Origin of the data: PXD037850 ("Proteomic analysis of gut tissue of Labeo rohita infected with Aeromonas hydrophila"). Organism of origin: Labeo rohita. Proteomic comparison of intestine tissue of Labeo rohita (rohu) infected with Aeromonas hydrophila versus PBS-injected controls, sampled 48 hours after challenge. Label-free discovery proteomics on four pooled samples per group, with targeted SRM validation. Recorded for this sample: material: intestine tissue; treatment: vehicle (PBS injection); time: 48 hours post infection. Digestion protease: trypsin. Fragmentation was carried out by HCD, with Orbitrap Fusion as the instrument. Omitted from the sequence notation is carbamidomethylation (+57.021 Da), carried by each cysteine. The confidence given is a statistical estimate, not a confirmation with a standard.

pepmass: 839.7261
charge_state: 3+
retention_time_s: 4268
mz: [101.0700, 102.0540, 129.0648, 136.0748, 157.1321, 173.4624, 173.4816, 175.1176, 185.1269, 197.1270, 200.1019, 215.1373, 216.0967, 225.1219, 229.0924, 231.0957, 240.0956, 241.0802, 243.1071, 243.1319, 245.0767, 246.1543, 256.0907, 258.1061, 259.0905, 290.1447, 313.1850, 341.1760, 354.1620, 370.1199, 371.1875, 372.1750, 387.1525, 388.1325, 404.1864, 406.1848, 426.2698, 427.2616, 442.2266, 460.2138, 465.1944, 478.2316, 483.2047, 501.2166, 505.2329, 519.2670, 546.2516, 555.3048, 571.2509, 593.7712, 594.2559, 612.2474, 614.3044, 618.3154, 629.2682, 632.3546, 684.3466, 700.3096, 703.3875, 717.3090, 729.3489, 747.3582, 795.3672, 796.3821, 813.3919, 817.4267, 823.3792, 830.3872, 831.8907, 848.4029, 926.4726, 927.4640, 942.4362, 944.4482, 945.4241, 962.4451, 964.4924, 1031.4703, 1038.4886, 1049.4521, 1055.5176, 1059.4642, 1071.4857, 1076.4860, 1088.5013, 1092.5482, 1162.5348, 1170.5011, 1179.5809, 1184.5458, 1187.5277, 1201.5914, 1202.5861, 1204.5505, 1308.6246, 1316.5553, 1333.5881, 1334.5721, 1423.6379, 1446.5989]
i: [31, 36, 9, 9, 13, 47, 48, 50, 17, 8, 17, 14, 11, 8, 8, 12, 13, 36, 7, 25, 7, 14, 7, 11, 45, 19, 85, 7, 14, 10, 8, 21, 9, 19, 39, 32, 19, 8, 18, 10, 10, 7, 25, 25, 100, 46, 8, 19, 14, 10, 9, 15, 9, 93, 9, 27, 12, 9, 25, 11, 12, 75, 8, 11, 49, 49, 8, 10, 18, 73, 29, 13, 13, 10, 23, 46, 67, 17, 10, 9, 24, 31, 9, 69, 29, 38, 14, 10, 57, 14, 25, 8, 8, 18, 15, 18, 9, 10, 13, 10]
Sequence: IAQLEEELEEEQNNTELTNDR (high)
Formula: C102H165N29O45 | Precursor mass error: +2.0 ppm | Matched intensity: 62% | Precursor neutral mass: 2516.156 Da | Order not fixed by the main ion series: I1-A2
Peaks accounted for:
- imm. Q, 101.0700
- imm. E, 102.0540
- a2, 157.1321
- y1, 175.1176
- b2, 185.1269
- int LT-18, 197.1270
- int AQ, 200.1019
- int LT, 215.1373
- int NT, 216.0967
- int LE-18, 225.1219
- int NN, 229.0924
- int TE, 231.0957
- int EQ-18, 240.0956
- int EE-18, 241.0802
- int QN, 243.1071
- int LE, 243.1319
- int EQ, 258.1061
- int EE, 259.0905
- y2, 290.1447
- b3, 313.1850
- int LEE-18, 354.1620
- int EEE-18, 370.1199
- int QLE, 371.1875
- int LEE, 372.1750
- int EEE, 388.1325
- y3, 404.1864
- b4, 426.2698
- int AQLE, 442.2266
- int LEEE, 501.2166
- y4, 505.2329
- b5, 555.3048
- y10-18^2, 593.7712
- y5, 618.3154
- b6, 684.3466
- y6-18, 729.3489
- y6, 747.3582
- b7, 813.3919
- y7-18, 830.3872
- y7, 848.4029
- b8, 926.4726
- y8-17, 945.4241
- y8, 962.4451
- b9-17, 1038.4886
- b9, 1055.5176
- y9-17, 1059.4642
- y9, 1076.4860
- y10-17, 1187.5277
- y10, 1204.5505
- y11-17, 1316.5553
- y11, 1333.5881
- b12-18, 1423.6379